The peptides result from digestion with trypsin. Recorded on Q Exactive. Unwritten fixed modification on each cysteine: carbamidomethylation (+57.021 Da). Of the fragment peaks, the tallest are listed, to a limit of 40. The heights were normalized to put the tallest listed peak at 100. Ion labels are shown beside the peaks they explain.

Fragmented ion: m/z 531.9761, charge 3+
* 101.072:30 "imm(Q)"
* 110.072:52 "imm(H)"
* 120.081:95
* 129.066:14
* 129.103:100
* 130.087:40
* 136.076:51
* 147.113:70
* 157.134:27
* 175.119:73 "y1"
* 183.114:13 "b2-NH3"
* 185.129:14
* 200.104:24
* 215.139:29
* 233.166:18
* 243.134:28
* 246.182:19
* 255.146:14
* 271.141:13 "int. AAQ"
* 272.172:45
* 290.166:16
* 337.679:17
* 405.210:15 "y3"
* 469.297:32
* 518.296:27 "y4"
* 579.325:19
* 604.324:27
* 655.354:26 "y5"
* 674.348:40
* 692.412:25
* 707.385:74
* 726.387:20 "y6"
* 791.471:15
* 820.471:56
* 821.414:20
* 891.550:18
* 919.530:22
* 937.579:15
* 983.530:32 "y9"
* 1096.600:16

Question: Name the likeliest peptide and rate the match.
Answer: KAAQVIGSLAHLTER, confident

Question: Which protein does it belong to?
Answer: eIF-2-alpha kinase activator GCN1 (NCU05803, Q7S5P0), residues 1630 to 1644.

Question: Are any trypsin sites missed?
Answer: Yes, 1: after K1.